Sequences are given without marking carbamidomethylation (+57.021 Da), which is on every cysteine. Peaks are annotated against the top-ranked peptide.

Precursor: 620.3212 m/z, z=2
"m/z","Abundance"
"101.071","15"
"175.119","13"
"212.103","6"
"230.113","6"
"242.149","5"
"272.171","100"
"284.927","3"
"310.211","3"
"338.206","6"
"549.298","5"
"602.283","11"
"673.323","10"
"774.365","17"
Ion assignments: [(175.12, "y1"), (272.17, "y2"), (602.28, "y5"), (673.32, "y6"), (774.37, "y7"), (338.21, "b3"), (549.30, "b5-18"), (310.21, "a3"), (212.10, "int QT-18"), (230.11, "int QT"), (242.15, "int LQ"), (101.07, "immonium Q")]
Proposed peptides:
1) (pyro)-QLLQTASQDPR: high
PTMs: cyclisation to pyroglutamate on the N-terminus | Formula: C52H86N16O19 | Backbone bonds with an ion: 6 of 10 | Neutral mass: 1238.628 Da

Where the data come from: The sample: organism: Mycobacterium smegmatis; material: cell lysate immunoprecipitate; treatment: anti-FLAG pull-down; time: 12 h growth. Protease: trypsin. Precursors were fragmented using HCD; instrument: orbitrap.